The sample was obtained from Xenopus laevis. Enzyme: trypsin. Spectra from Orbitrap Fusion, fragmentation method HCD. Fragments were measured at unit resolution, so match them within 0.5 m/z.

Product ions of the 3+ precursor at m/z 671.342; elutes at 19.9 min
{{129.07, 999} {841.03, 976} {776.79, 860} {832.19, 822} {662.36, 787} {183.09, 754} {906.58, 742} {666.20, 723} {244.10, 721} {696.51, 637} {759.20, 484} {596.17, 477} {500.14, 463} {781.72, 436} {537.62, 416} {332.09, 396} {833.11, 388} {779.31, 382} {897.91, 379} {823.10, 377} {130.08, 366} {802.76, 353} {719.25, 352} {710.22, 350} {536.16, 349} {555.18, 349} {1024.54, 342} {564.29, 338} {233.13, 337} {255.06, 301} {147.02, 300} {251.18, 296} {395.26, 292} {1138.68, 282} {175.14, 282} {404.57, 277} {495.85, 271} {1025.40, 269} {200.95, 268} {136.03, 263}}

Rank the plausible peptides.
[Acetyl]-SAMENGQDLAEQPVKKPK, probability 99%

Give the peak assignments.
129.07 (y1-H2O) | 147.02 (y1) | 183.09 (b2-H2O) | 200.95 (b2) | 244.10 (y2) | 251.18 (y4^2+) | 332.09 (b3) | 500.14 (y4) | 696.51 (y6) | 719.25 (y13^2+) | 776.79 (y14^2+) | 841.03 (y15^2+) | 906.58 (y16^2+) | 1024.54 (y9) | 1025.40 (y9 isotope)